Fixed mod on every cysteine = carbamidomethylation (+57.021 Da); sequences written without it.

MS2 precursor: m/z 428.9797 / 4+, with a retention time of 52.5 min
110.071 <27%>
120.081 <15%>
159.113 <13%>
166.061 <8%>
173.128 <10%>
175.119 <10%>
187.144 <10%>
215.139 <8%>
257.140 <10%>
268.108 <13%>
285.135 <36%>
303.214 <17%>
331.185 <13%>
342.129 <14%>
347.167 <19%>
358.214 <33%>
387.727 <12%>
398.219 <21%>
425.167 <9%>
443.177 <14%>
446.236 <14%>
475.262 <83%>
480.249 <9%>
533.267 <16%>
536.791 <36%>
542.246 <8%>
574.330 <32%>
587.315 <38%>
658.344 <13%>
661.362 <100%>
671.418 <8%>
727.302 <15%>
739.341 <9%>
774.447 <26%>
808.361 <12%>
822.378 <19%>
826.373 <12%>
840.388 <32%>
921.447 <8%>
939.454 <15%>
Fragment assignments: y6 (661.362); y4 (475.262); internal FH (285.135); y5 (574.330); b7 (840.388); imm. H (110.071); y7 (774.447); b3 (398.219); b7-H2O (822.378); y2 (303.214); b8 (939.454); imm. F (120.081); internal PED (342.129); internal PEDT (443.177); y12 2+ (658.344); y6 2+ (331.185); y7 2+ (387.727); internal FH-CO (257.140); b6 (739.341); b8-H2O (921.447); internal PEDTV (542.246)
Candidates: {"LFHPEDTVISVGDRK": 0.99}
PTMs: none
Matched intensity: 64%
Backbone bonds with an ion: 8 of 14
Protein: 3-deoxy-7-phosphoheptulonate synthase (aroF, A0A857DH93)
Residues: 75-89
Organism: Dehalobacter restrictus
Observed mass: 1711.890 Da

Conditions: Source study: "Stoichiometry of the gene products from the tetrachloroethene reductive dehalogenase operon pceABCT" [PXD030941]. The sample comes from Dehalobacter restrictus. The proteins were cleaved with trypsin. MS/MS on Orbitrap Exploris 480, fragmentation by HCD.